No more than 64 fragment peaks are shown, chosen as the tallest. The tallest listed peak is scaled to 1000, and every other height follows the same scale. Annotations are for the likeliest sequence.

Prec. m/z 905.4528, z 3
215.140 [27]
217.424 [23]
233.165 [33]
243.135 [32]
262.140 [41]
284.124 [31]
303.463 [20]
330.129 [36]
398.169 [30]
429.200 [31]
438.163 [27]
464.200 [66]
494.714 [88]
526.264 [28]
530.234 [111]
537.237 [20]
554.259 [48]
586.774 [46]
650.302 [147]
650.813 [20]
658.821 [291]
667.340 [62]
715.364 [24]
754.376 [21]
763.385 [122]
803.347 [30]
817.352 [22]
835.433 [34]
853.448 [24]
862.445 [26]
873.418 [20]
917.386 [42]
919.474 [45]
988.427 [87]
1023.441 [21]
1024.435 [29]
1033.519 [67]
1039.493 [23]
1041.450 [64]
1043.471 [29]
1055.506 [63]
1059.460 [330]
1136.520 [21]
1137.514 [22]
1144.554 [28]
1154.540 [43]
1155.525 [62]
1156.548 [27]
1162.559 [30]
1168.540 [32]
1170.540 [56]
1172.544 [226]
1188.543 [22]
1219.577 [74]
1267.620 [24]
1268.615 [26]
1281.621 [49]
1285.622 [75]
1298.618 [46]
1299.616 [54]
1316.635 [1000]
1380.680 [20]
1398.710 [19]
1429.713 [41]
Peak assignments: 215.140 [a2] | 243.135 [b2] | 262.140 [y2] | 284.124 [int. PGE] | 330.129 [int. DDV] | 398.169 [int. PGEN] | 464.200 [y4] | 554.259 [int. PGENGV] | 650.302 [y6] | 658.821 [y13^2] | 715.364 [y14^2] | 763.385 [y7] | 803.347 [b8] | 862.445 [y8] | 917.386 [b9] | 919.474 [y9] | 988.427 [b10] | 1033.519 [y10] | 1041.450 [b11-18] | 1059.460 [b11] | 1144.554 [y11-18] | 1154.540 [b12-18] | 1155.525 [b12-17] | 1162.559 [y11] | 1172.544 [b12] | 1219.577 [y12] | 1267.620 [b13-18] | 1268.615 [b13-17] | 1285.622 [b13] | 1298.618 [y13-18] | 1299.616 [y13-17] | 1316.635 [y13] | 1398.710 [b14] | 1429.713 [y14]
Putative peptide: LEGSSDDVNAAILIPGENGVISVSDDK
Chance of being right: 99%
PTMs: none; Calculated mass: 2713.3294 Da; Backbone bonds with an ion: 17 of 26; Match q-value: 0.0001; Organism: Drosophila melanogaster; Residues the ladder does not order: L1-E2, G3-V8, S22-V23, S24-D25, D26-K27

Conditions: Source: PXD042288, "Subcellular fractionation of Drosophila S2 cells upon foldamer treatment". The sample originates from Drosophila melanogaster. Proteins were proteolysed with trypsin. The measurements used Q Exactive HF as the mass spectrometer and HCD for fragmentation.